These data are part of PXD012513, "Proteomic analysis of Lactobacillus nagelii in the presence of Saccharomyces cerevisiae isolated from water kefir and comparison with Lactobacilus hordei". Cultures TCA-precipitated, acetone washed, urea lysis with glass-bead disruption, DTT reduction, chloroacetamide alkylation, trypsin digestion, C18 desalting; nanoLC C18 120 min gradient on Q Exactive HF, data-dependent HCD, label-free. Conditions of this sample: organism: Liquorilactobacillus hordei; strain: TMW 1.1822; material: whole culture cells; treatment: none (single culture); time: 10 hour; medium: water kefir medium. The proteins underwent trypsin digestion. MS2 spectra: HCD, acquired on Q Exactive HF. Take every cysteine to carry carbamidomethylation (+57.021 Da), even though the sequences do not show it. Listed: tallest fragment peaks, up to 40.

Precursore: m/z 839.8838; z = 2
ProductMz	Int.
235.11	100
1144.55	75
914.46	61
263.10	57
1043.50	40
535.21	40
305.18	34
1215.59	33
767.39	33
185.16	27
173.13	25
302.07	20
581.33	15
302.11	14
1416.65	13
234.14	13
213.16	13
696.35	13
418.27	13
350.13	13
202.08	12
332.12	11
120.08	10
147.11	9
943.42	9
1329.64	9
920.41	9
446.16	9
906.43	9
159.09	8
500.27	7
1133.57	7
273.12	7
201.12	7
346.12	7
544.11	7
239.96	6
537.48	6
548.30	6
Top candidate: DFSNATEFADYLASK [99%]
Elemental formula: C75H107N17O27 | Calculated monoisotopic mass: 1677.7522 Da | Precursor error: +0.5 ppm | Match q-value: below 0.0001 | Protein match: Argininosuccinate lyase (argH, A0A3Q8CCD7) | Protein positions: 365-379 | Observed mass: 1677.753 Da | Residues the ladder does not order: D1-F2
Marked peaks: imm. F = 120.08, y1 = 147.11, internal-SN = 202.08, y2 = 234.14, a2 = 235.11, b2 = 263.10, internal-SNA = 273.12, y3 = 305.18, b3-H2O = 332.12, b3 = 350.13, y4 = 418.27, b4-H2O = 446.16, b5 = 535.21, y5 = 581.33, y6 = 696.35, y7 = 767.39, y8 = 914.46, y9 = 1043.50, y10 = 1144.55, y11 = 1215.59, y12 = 1329.64, y13 = 1416.65